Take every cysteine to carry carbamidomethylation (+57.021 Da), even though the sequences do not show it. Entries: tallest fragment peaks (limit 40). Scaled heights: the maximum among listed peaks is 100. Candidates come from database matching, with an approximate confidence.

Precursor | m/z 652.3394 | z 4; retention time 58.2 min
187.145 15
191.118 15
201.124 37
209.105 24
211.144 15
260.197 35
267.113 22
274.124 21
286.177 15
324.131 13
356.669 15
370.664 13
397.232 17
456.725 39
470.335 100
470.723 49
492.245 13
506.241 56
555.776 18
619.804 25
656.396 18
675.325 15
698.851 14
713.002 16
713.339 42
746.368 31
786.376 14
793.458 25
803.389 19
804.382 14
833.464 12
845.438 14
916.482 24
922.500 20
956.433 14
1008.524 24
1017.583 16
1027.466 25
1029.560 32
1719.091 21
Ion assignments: 470.335 -> y4, 506.241 -> b10++, 470.723 -> b9++, 201.124 -> b2, 260.197 -> y2, 746.368 -> b7, 619.804 -> b13++, 793.458 -> y7, 209.105 -> internal-AH, 922.500 -> y8, 803.389 -> b8, 656.396 -> y6, 555.776 -> b11++, 397.232 -> y7++, 713.002 -> b20+++, 1017.583 -> y9-H2O, 187.145 -> y3++, 211.144 -> internal-PL, 675.325 -> b6, 786.376 -> b15++, 324.131 -> internal-HAD
First choice: TVAHHEAGHAVAGWFLEHADPLLK
Estimated probability: 0.99
Close rivals: none
Modified residues: none | Precursor error: +3.6 ppm | Explained intensity: 60% | Bond coverage: 15 of 23 | Protein: AFG3 like matrix AAA peptidase subunit 2, isoform A (Afg3l2, Q8T4G5) | Species: Drosophila melanogaster | Measured neutral mass: 2605.328 Da | Residues whose order the peaks leave open: T1-V2, A3-E6, A12-G13, W14-F15, A19-D20, L23-K24

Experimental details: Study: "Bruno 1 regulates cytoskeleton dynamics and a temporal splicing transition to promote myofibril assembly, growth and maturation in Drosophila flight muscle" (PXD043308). organism=Drosophila melanogaster. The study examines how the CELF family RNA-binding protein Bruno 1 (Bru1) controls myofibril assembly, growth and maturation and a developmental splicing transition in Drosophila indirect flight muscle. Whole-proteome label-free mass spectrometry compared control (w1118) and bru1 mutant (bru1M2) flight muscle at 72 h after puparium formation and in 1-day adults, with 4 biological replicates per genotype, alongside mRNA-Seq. Dissected flight muscle (30 flies per sample) processed with iST kit (trypsin); peptides separated on 25 cm C18 nanoLC column, 100 min gradient; Q Exactive HF, data-dependent top-10 acquisition, label-free. Conditions of this sample: material: flight muscle. Protease for the digest: trypsin. Measured on Q Exactive HF (HCD).